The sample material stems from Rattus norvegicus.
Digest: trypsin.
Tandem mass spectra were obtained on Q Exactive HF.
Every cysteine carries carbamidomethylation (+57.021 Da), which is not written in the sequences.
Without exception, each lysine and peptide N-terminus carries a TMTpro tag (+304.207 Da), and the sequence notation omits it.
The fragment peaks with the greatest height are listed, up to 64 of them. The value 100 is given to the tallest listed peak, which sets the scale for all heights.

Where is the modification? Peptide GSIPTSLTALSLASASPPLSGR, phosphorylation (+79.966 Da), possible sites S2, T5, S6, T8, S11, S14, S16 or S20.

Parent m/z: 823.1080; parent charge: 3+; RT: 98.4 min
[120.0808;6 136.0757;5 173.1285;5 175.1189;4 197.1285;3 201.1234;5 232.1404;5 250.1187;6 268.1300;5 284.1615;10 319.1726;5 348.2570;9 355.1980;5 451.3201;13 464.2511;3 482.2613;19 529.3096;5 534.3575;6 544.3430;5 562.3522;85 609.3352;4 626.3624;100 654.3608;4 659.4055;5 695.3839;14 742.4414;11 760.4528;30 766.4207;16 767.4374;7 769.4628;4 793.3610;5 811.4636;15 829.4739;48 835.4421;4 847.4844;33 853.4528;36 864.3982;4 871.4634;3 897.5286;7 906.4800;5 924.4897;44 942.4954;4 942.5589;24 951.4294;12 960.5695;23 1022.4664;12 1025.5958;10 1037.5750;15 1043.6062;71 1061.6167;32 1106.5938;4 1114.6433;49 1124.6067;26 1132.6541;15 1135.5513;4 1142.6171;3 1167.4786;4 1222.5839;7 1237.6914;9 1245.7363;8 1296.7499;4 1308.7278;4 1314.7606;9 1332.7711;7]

y7 at 793.3610 and y8 at 864.3982 will fit S16 but will not fit S14. Ion evidence (y3 at 319.1726, y5 at 529.3096 and y6 at 626.3624) fits S16, not S20. The evidence from y9 at 951.4294, y10 at 1022.4664 and b11 at 1332.7711 fits S16 and not S11. S16 bears the modification, and the peptide is GSIPTSLTALSLASAS(+79.97)PPLSGR.

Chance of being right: 0.99
Marked peaks: 626.3624 y6; 562.3522 b3; 1043.6062 b8-H2O; 1114.6433 b9-H2O; 829.4739 b6-H2O; 924.4897 y10-H3PO4; 853.4528 y9-H3PO4; 847.4844 b6; 1061.6167 b8; 760.4528 b5; 1124.6067 y12-H3PO4; 942.5589 b7-H2O; 960.5695 b7; 766.4207 y8-H3PO4; 1037.5750 y11-H3PO4; 1132.6541 b9; 695.3839 y7-H3PO4; 1022.4664 y10; 951.4294 y9; 742.4414 b5-H2O; 1237.6914 y13-H3PO4; 1314.7606 b11-H2O; 1245.7363 b10; 1222.5839 y12; 1332.7711 b11; 534.3575 a3; 793.3610 y7; 319.1726 y3; 232.1404 y2; 201.1234 int(SI); 544.3430 b3-H2O; 659.4055 b4; 355.1980 int(PLSG); 173.1285 int(SI-CO); 529.3096 y5; 609.3352 y6-NH3; 864.3982 y8; 1308.7278 y14-H3PO4; 1135.5513 y11; 175.1189 y1